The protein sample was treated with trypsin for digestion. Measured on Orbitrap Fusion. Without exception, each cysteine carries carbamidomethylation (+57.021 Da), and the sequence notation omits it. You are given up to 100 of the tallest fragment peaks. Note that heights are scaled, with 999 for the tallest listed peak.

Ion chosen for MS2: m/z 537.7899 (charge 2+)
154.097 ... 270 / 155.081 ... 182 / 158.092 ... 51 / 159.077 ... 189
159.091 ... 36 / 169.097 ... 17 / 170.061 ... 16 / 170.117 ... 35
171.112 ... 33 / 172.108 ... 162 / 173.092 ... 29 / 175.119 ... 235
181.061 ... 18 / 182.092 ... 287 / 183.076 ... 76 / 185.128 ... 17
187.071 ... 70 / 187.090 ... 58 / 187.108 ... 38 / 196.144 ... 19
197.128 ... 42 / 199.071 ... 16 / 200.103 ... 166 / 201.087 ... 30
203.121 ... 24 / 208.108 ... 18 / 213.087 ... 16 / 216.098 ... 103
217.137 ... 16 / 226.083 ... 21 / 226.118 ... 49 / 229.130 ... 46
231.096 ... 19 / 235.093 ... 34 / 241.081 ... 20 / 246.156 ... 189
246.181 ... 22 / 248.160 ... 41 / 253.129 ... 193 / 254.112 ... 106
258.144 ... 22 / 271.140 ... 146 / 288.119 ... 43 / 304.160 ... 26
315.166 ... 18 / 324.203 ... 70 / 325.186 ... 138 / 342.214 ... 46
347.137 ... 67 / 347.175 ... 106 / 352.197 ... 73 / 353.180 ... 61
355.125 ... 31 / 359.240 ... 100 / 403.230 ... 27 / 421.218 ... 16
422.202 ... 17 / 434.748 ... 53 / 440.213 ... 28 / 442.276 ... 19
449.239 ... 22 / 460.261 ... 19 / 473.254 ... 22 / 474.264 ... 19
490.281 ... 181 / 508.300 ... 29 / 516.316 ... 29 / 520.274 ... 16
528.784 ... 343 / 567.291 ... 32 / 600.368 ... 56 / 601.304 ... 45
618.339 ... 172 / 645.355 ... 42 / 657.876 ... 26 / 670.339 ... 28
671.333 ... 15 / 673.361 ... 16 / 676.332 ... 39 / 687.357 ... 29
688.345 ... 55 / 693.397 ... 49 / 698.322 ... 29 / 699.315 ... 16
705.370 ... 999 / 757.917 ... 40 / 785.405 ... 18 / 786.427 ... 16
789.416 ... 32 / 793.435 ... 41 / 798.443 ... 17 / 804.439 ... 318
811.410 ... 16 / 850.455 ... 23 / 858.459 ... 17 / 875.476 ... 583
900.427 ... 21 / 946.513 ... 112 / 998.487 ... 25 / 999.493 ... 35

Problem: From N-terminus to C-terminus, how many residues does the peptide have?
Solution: Number of residues: 10.

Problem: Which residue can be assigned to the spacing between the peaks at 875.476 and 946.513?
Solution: The gap comes to 71.037. The residue that fits is alanine (A), residue mass 71.037.

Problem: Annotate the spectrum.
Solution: y1-NH3 (158.092), internal VS-H2O (169.097), internal AV (171.112), a2 (172.108), y1 (175.119), b2-H2O (182.092), b2-NH3 (183.076), internal LA (185.128), internal VS (187.108), b2 (200.103), internal SQ (216.098), y2-NH3 (229.130), y2 (246.156), b3-H2O (253.129), b3-NH3 (254.112), internal AVS (258.144), b3 (271.140), internal VSQ (315.166), y3-NH3 (342.214), internal SQM (347.137), b4-H2O (352.197), b4-NH3 (353.180), y3 (359.240), b5-NH3 (440.213), y4-NH3 (473.254), y4 (490.281), prec-H2O 2+ (528.784), b6-H2O (567.291), y5 (618.339), y6-H2O (687.357), y6-NH3 (688.345), b7-H2O (698.322), b7-NH3 (699.315), y6 (705.370), y7-H2O (786.427), y7 (804.439), b8-H2O (811.410), y8 (875.476), y9 (946.513)

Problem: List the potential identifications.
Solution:
* QAAVSQMLAR: 0.99

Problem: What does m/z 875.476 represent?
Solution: m/z 875.476 is due to y8, that is, the last 8 residues (AVSQMLAR), charge 1+.

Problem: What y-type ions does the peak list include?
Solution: y1, y2, y3, y4, y5, y6, y7, y8 and y9.

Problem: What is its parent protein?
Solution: Transcriptional regulator, ArsR family (SPOA0427, Q5LKF4, Ruegeria pomeroyi), residues 61 to 70.